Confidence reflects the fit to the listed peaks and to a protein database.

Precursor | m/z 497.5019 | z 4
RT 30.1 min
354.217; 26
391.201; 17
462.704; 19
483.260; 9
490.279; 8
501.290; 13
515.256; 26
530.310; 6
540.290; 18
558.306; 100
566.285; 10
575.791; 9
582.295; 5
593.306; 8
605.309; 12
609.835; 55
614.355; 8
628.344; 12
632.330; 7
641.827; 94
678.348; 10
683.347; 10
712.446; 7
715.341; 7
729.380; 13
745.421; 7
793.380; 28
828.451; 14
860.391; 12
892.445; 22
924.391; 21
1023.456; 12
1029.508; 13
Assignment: KGPAFGM[Oxidation]PGVHVDGM[Oxidation]DVLK
Posterior probability: 0.99
PTMs: oxidation on M7 and oxidation on M15
Elemental formula: C87H139N23O26S2
Calculated monoisotopic mass: 1985.9703 Da
Error: +4.1 ppm
Backbone bonds with an ion: 9 of 18
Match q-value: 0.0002
Observed mass: 1985.978 Da
Order taken from the database: K1-A4, G9-V10, G14-K19
Fragment annotation:
b6 558.306
y12²⁺ 641.827
y7 793.380
b4 354.217
y9²⁺ 515.256
y8 892.445
b6-H2O 540.290
y8-CH4SO 828.451
b5 501.290
y9 1029.508
y7-CH4SO 729.380
internal PGVHVD 605.309
y13-CH4SO²⁺ 683.347
y6 678.348
y9-CH4SO²⁺ 483.260
y11²⁺ 593.306
y6-CH4SO 614.355
internal PGVHV 490.279
y13²⁺ 715.341
a6 530.310

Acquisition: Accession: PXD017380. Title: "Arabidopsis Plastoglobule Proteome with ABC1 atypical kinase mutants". Sample origin: Arabidopsis thaliana. The sample: strain: Col-0; time: 2.5 weeks growth; medium: soil, 16 hour photoperiod. Proteolysis: trypsin. The spectra were recorded on Q Exactive.